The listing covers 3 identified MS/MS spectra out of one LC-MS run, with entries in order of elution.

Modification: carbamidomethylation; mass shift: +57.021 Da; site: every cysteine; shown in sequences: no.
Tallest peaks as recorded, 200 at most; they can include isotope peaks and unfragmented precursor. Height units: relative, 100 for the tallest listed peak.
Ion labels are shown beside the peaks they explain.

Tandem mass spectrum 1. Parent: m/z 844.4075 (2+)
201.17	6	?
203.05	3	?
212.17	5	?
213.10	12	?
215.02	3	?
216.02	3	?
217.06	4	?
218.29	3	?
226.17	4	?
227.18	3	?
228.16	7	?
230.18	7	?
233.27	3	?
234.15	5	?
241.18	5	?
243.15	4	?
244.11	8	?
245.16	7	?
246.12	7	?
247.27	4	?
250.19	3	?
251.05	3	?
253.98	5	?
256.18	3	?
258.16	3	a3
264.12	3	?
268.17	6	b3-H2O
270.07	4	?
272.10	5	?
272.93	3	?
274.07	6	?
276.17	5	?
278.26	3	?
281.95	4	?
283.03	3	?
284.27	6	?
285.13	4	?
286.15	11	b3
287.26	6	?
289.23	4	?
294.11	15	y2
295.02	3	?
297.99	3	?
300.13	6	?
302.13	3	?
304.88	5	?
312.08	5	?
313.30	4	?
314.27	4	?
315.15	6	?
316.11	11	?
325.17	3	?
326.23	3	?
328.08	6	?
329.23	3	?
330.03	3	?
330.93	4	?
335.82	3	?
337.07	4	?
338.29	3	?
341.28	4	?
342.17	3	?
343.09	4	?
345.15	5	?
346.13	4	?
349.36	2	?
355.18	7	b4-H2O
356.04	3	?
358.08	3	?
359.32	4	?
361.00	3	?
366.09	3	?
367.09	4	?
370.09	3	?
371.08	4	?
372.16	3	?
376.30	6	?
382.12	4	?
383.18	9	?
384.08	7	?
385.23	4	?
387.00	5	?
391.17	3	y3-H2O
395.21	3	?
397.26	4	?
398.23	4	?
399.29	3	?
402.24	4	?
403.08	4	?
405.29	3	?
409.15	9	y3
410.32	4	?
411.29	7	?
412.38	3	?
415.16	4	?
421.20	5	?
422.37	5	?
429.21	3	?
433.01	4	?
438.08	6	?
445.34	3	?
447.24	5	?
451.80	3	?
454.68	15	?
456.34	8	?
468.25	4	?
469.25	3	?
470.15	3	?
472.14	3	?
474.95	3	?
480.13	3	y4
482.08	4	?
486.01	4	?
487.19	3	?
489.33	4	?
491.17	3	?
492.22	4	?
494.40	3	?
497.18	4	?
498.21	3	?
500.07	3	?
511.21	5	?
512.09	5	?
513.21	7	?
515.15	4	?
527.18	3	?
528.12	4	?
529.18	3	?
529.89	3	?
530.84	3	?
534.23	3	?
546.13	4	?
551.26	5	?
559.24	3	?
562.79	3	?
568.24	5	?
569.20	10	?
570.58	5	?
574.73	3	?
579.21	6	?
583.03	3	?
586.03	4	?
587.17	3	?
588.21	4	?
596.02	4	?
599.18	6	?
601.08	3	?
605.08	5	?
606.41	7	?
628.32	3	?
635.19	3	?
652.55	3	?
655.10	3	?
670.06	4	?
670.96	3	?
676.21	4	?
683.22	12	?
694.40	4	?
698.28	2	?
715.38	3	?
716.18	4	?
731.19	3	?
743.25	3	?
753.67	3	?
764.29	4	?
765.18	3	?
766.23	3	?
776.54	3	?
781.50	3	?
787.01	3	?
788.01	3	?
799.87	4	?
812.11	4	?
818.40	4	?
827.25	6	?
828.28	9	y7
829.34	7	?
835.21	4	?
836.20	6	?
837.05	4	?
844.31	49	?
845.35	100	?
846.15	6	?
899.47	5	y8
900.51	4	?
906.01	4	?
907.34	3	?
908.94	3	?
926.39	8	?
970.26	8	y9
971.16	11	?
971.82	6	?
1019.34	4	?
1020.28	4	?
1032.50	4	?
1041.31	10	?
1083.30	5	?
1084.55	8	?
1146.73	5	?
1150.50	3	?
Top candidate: LATSTMIAAANYADM[Oxidation]K, fairly confident, 90%
Share of listed intensity explained: 7%; Backbone bonds with an ion: 7 of 15

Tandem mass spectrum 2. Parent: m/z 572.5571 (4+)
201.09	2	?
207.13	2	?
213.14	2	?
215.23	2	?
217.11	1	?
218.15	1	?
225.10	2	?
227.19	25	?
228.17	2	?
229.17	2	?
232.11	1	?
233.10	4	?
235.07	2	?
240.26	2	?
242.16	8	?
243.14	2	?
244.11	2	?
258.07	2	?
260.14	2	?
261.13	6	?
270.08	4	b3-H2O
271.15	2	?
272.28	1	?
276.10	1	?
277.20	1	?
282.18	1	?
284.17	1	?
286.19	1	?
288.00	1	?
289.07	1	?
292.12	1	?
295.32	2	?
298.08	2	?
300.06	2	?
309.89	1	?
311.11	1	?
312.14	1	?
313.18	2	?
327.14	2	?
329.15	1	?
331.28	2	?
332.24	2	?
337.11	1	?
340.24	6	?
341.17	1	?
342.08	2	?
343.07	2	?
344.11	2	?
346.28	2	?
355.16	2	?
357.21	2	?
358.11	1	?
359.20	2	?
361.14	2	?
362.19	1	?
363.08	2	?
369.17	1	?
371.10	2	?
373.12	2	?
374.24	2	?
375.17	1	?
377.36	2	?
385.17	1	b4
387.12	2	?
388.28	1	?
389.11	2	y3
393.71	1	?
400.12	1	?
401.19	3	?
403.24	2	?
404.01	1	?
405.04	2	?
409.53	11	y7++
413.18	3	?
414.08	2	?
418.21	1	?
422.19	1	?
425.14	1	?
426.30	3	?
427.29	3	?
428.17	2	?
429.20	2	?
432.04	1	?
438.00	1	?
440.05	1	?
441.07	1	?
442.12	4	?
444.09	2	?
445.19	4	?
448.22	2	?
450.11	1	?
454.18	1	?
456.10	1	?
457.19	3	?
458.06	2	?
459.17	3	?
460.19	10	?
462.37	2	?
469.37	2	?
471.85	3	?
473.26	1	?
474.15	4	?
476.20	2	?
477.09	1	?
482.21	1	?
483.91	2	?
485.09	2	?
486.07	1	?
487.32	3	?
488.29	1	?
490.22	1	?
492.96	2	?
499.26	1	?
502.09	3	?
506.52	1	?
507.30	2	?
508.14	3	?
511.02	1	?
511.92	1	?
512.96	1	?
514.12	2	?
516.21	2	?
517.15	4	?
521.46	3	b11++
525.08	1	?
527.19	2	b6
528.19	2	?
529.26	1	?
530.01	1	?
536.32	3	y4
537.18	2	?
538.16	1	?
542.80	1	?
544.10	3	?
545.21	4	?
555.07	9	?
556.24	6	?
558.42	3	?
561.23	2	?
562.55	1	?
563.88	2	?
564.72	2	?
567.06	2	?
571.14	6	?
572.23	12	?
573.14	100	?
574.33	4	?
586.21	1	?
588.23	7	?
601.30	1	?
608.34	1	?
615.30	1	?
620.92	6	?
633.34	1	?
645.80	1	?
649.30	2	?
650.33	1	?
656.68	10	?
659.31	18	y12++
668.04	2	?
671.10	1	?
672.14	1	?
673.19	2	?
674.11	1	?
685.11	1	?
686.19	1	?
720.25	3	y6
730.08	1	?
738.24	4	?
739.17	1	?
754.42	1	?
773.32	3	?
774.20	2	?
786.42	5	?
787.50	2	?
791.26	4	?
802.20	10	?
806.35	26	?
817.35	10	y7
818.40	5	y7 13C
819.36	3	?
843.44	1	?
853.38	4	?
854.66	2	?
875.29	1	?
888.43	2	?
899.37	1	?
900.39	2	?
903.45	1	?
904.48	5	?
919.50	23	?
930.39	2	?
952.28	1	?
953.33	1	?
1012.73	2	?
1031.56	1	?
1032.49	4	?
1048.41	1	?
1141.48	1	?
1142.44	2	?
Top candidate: SSIPAADKAEAVVCAPALFLEK, fairly confident, 90%
Share of listed intensity explained: 10%; Backbone bonds with an ion: 8 of 21

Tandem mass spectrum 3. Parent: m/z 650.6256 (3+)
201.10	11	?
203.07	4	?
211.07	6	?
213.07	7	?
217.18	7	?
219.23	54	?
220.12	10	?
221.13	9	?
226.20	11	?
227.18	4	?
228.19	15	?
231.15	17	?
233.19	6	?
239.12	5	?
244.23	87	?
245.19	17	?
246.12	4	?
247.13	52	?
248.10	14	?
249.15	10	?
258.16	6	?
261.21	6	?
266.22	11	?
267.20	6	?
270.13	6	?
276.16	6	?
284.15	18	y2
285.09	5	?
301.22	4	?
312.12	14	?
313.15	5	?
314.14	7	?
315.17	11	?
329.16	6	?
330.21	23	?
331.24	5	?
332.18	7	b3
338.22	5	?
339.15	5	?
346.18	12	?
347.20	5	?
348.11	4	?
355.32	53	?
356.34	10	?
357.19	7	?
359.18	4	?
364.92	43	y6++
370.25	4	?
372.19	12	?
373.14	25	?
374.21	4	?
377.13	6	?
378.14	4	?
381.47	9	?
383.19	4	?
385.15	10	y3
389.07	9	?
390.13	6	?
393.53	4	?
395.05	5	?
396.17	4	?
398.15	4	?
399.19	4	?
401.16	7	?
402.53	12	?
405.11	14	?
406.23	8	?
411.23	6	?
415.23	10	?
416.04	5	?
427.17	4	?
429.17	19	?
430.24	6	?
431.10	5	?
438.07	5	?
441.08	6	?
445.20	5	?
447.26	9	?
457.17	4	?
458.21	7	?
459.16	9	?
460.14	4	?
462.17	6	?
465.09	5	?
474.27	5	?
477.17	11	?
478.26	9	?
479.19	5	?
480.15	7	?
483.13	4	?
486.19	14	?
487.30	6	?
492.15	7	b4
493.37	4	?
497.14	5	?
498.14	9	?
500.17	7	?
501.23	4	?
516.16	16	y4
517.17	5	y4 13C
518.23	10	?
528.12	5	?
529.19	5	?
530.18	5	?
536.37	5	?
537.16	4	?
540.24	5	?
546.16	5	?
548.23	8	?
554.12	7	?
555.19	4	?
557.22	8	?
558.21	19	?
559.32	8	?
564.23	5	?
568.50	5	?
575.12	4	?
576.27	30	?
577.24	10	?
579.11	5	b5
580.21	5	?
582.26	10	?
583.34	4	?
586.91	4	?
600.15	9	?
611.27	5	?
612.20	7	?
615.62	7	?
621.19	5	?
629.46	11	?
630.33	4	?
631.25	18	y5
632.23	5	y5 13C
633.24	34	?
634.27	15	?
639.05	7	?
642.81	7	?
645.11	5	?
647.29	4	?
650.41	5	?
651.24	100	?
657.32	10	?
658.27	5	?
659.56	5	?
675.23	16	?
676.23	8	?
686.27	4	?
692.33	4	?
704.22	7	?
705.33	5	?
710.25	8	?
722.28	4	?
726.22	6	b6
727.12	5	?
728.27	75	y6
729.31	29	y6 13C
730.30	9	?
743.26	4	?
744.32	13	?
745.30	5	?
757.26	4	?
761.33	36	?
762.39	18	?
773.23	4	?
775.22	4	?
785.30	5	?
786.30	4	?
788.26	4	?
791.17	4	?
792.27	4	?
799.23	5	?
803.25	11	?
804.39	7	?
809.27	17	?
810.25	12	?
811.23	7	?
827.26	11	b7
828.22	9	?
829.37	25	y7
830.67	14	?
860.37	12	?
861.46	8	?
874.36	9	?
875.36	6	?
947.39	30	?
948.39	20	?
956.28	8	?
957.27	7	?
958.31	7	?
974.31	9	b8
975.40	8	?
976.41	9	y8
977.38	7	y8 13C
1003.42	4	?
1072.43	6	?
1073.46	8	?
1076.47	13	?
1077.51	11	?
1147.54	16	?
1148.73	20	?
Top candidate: SPFCSFTFFTPDMTHK, confident, 99%
Share of listed intensity explained: 15%; Backbone bonds with an ion: 12 of 15

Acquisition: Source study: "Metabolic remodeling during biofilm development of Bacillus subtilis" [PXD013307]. Species sampled: Bacillus subtilis subsp. subtilis NCIB 3610 = ATCC 6051 = DSM 10. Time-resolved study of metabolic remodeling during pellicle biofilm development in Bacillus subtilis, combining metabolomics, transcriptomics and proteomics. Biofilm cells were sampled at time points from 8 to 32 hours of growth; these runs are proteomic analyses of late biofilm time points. Sample details: strain: NCIB 3610; material: pellicle biofilm cells; time: 32 h. Peptides were produced with trypsin as the protease. Fragmentation was done with HCD. The fragment scans are low resolution (about ±0.5 m/z).